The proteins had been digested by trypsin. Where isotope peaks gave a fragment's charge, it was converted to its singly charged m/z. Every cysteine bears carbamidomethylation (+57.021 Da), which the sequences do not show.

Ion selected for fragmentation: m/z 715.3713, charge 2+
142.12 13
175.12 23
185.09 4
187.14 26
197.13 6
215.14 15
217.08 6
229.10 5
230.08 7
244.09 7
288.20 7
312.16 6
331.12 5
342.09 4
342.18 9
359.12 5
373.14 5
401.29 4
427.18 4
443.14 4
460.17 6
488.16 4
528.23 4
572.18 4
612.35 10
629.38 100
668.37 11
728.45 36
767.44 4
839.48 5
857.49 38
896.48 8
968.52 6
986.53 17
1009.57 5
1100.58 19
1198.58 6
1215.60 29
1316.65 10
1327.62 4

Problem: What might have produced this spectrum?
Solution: ITDNEEVPMLLR
Probability correct: 99%

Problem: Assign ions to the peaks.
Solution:
m/z 175.12: y1
m/z 288.20: y2
m/z 401.29: y3
m/z 629.38: y5
m/z 728.45: y6
m/z 857.49: y7
m/z 986.53: y8
m/z 1100.58: y9
m/z 1215.60: y10
m/z 1316.65: y11
m/z 215.14: b2
m/z 612.35: y5-NH3
m/z 839.48: y7-H2O
m/z 968.52: y8-H2O
m/z 1198.58: y10-NH3
m/z 197.13: b2-H2O
m/z 312.16: b3-H2O
m/z 427.18: b4-NH3
m/z 187.14: a2
m/z 217.08: TD internal
m/z 229.10: PM internal
m/z 230.08: DN internal
m/z 244.09: NE internal
m/z 331.12: TDN internal
m/z 342.18: PML internal
m/z 359.12: DNE internal
m/z 373.14: NEE internal
m/z 460.17: TDNE internal
m/z 488.16: DNEE internal

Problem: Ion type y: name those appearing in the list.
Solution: y1, y2, y3, y5, y6, y7, y8, y9, y10 and y11.